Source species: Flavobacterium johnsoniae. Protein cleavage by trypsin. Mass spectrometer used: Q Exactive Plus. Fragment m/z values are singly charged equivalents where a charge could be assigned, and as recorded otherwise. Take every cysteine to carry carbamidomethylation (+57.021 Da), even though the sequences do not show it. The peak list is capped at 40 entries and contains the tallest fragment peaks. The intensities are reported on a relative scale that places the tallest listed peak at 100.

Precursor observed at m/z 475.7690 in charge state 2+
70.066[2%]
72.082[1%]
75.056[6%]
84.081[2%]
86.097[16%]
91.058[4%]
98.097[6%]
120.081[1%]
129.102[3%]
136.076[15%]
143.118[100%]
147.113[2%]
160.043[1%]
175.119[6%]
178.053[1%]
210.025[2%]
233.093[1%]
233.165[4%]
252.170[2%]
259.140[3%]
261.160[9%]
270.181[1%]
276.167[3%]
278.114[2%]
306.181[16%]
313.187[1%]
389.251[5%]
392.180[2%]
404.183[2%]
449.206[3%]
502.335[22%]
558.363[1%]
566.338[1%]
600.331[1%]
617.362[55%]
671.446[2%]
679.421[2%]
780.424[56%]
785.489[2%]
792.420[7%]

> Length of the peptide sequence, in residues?
8 residues in total.

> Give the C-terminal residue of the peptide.
The residue is arginine (R).

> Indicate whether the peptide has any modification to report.
No, none to report.

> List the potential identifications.
1. FSVDLITR (high)

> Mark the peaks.
y5 = 617.362 | y4 = 502.335 | a3 = 306.181 | immonium L/I = 86.097 | y1 = 175.119 | y3 = 389.251 | b4 = 449.206 | y2 = 276.167 | y2-NH3 = 259.140 | immonium V = 72.082 | immonium F = 120.081 | y5-NH3 = 600.331